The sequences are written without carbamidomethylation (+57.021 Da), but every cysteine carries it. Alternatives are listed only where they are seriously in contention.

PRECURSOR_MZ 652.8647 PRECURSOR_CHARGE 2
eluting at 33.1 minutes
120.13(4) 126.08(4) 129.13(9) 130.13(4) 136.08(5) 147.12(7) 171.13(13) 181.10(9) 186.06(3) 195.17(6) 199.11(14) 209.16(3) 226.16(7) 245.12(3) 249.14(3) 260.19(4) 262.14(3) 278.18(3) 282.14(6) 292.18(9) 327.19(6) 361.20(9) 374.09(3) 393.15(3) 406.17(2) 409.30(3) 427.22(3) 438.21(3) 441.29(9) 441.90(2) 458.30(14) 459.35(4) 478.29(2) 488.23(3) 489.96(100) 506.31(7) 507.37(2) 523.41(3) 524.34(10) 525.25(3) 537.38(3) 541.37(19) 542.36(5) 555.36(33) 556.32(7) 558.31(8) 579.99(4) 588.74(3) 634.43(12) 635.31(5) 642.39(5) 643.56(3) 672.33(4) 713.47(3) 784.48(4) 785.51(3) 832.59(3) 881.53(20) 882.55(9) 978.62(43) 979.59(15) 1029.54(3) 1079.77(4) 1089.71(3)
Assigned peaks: {"b2": 129.13, "y1": 147.12, "b3": 226.16, "y2": 260.19, "b4": 327.19, "b5-H2O": 406.17, "y4-NH3": 427.22, "y9 2+": 441.29, "y10 2+": 489.96, "y5-H2O": 523.41, "y5-NH3": 524.34, "y5-NH3 isotope": 525.25, "y5": 541.37, "y5 isotope": 542.36, "y6": 642.39, "y7": 713.47, "y8": 784.48, "y9": 881.53, "y9 isotope": 882.55, "y10": 978.62, "y10 isotope": 979.59, "y11": 1079.77}
Proposed sequence: GAPTPPAATPPSLK 99%
Mods: none | Formula: C59H97N15O18 | Theoretical neutral mass: 1303.7136 Da | Error: +1.0 ppm | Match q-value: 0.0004 | Taxon: Homo sapiens | Observed mass: 1303.715 Da

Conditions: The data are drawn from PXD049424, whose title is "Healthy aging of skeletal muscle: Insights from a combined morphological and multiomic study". Organism(s): Homo sapiens. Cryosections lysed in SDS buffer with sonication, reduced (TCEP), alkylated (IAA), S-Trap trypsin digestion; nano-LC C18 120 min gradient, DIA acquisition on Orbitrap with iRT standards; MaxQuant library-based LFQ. Sample conditions: material: skeletal muscle biopsy; clinical group: healthy (no neuromuscular disorder); extract: whole tissue protein lysate, tryptic digest. The digestion used trypsin. Precursors were fragmented using HCD; instrument: Orbitrap Fusion Lumos. The fragment scans are low resolution (about ±0.5 m/z).